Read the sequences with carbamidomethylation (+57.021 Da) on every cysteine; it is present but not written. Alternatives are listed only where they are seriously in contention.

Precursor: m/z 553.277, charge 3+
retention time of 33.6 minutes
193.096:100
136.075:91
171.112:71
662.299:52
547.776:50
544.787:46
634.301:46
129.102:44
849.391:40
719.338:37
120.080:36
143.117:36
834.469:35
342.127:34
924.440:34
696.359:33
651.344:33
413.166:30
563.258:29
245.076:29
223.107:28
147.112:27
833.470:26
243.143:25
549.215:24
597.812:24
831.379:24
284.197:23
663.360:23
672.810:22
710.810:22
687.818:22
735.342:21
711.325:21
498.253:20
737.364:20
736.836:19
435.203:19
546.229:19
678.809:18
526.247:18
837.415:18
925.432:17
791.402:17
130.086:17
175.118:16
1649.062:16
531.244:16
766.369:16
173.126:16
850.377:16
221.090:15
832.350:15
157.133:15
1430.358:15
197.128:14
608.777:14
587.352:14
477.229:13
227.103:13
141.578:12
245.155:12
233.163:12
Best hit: VALPEDAINTAQCQK, high, 99%
Modifications: only the fixed ones
Formula: C69H116N20O25S
Calculated monoisotopic mass: 1656.8141 Da
Cleavages seen: 9 of 14
Assignments:
129.102 y1-H2O
130.086 y1-NH3
143.117 a2
147.112 y1
171.112 b2
284.197 b3
342.127 int(PED)
413.166 int(PEDA)
435.203 y3
526.247 int(PEDAI)
546.229 y4-NH3
563.258 y4
634.301 y5
678.809 y12-H2O^2
687.818 y12^2
696.359 b7
735.342 y6
831.379 y7-H2O
832.350 y7-NH3
849.391 y7

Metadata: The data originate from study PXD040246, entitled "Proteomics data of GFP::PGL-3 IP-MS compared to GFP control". Biological source: Caenorhabditis elegans. Embryo extracts incubated with GFP-Trap beads, washed, boiled in SDS buffer, SDS-PAGE and in-gel digestion; nanoLC (C18, 73-min gradient) on Orbitrap Exploris 480 with FAIMS Pro (CV -45/-65), DDA, label-free quantification. Sample details: material: embryos; treatment: heat stress (26 °C); extract: GFP-Trap immunoprecipitation. Proteins were digested with trypsin. Tandem mass spectra were obtained on Orbitrap Exploris 480 by means of HCD fragmentation.